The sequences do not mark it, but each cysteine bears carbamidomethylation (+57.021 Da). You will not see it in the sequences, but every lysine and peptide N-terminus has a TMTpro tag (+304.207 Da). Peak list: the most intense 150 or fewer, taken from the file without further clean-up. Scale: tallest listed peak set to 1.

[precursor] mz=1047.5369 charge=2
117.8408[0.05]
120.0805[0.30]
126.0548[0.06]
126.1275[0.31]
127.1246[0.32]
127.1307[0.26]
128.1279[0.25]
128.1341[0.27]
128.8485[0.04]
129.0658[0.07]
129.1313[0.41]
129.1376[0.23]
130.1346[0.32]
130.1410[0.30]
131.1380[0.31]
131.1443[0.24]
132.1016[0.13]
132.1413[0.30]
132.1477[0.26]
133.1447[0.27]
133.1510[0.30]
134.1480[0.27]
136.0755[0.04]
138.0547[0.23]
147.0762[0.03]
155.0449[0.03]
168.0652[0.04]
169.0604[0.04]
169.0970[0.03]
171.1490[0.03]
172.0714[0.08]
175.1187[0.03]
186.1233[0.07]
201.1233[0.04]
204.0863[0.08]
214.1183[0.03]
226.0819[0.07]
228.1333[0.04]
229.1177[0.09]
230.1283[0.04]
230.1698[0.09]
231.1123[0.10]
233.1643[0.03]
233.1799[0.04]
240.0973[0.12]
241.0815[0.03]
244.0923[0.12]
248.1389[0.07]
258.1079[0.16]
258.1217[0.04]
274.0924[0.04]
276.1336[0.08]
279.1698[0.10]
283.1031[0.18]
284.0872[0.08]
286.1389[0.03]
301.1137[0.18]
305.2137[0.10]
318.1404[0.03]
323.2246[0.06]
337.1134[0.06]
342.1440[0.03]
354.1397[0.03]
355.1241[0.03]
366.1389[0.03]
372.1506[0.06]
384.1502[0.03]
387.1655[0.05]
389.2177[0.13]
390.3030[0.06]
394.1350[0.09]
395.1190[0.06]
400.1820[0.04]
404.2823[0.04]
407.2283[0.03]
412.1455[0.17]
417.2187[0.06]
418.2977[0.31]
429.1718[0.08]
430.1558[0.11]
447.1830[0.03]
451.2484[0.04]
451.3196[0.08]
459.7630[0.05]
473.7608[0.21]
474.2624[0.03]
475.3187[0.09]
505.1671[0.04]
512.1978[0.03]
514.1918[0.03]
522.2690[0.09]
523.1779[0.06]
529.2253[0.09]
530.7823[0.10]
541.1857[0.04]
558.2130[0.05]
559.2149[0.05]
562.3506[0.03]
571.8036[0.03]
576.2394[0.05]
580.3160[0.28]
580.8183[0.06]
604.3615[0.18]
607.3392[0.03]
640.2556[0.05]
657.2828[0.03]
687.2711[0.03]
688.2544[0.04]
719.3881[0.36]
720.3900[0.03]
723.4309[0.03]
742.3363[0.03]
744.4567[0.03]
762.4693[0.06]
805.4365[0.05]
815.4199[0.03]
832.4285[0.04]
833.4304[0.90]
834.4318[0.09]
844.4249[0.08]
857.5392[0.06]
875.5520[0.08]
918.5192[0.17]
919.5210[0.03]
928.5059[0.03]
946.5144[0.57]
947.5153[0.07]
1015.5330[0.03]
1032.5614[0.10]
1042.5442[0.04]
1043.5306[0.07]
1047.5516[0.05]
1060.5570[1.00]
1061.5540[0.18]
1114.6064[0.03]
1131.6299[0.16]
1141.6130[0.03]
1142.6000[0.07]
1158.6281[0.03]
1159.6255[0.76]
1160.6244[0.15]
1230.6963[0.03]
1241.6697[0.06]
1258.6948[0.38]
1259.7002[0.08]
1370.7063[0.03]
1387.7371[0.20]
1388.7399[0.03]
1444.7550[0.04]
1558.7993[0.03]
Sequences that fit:
* LGEDNINVVEGNEQFI (firm, 99%)
Elemental formula: C85[13C]7H145N21[15N]2O32 | Precursor mass error: -0.4 ppm | Intensity explained: 76% | Organism: Bos taurus | Specificity: one end was not made by the enzyme
Fragment assignments: 120.08 is imm(F), 126.13 is reporter, 127.12 is reporter, 127.13 is reporter, 128.13 is reporter, 128.13 is reporter, 129.13 is reporter, 129.14 is reporter, 130.13 is reporter, 130.14 is reporter, 131.14 is reporter, 131.14 is reporter, 132.14 is reporter, 132.15 is reporter, 133.14 is reporter, 133.15 is reporter, 134.15 is reporter, 172.07 is GN internal, 186.12 is NV-28 internal, 201.12 is VE-28 internal, 214.12 is NV internal, 226.08 is NE-18 internal, 228.13 is NI internal, 229.12 is VE internal, 240.10 is EQ-18 internal, 244.09 is NE internal, 248.14 is QF-28 internal, 258.11 is EQ internal, 276.13 is QF internal, 279.17 is y2, 283.10 is EGN-18 internal, 286.14 is VEG internal, 301.11 is EGN internal, 305.21 is whole tag, 354.14 is NEQ-18 internal, 372.15 is NEQ internal, 389.22 is y3-18, 390.30 is a1, 400.18 is VEGN internal, 407.23 is y3, 418.30 is b1, 429.17 is GNEQ internal, 430.16 is EGNE internal, 475.32 is b2, 604.36 is b3, 719.39 is b4, 720.39 is b4 iso1, 805.44 is a5, 815.42 is b5-18, 833.43 is b5, 834.43 is b5 iso1, 918.52 is a6, 919.52 is a6 iso1, 928.51 is b6-18, 946.51 is b6, 947.52 is b6 iso1, 1032.56 is a7, 1042.54 is b7-18, 1043.53 is b7-17, 1060.56 is b7, 1061.55 is b7 iso1, 1131.63 is a8, 1141.61 is b8-18, 1142.60 is b8-17, 1159.63 is b8, 1160.62 is b8 iso1, 1230.70 is a9, 1241.67 is b9-17, 1258.69 is b9, 1259.70 is b9 iso1, 1370.71 is b10-17, 1387.74 is b10, 1388.74 is b10 iso1, 1444.76 is b11, 1558.80 is b12

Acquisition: The sample comes from Homo sapiens. Proteolysis was carried out with trypsin. Acquisition: HCD on Orbitrap Exploris 480.